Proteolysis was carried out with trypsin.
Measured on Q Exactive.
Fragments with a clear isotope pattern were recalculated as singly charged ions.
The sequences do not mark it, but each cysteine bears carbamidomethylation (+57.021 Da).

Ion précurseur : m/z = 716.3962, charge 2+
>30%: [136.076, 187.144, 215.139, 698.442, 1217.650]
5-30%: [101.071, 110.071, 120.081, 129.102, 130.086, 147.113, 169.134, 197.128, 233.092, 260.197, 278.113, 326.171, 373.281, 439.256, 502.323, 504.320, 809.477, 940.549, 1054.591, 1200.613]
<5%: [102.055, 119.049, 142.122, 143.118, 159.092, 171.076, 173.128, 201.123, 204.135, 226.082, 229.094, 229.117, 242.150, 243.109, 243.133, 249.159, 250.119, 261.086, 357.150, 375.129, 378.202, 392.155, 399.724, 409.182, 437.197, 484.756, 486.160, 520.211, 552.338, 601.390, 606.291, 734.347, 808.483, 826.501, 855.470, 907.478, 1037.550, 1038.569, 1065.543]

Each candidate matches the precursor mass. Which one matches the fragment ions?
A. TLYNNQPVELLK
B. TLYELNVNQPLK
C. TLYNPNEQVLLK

TLYNNQPVELLK, choice A. Compare the matched b and y ions: 14 for A, 6 for B and 8 for C.

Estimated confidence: 0.99
Fragment matches: Imm-Q (101.07); Imm-E (102.06); y1-H2O+ (129.10); y1-NH3+ (130.09); Imm-Y (136.08); y1+ (147.11); a2+ (187.14); b2-H2O+ (197.13); int. VE-CO (201.12); b2+ (215.14); int. NN (229.09); int. VE (229.12); int. NQ (243.11); int. EL (243.13); int. YN-CO (250.12); y2+ (260.20); int. YN (278.11); int. PVE (326.17); int. NNQ (357.15); y3+ (373.28); b3+ (378.20); int. YNN (392.16); int. PVEL (439.26); y4+ (502.32); int. PVELL (552.34); y5+ (601.39); b5+ (606.29); y6+ (698.44); b6+ (734.35); y7-H2O+ (808.48); y7-NH3+ (809.48); y7+ (826.50); y8+ (940.55); y9+ (1054.59); y10-NH3+ (1200.61); y10+ (1217.65)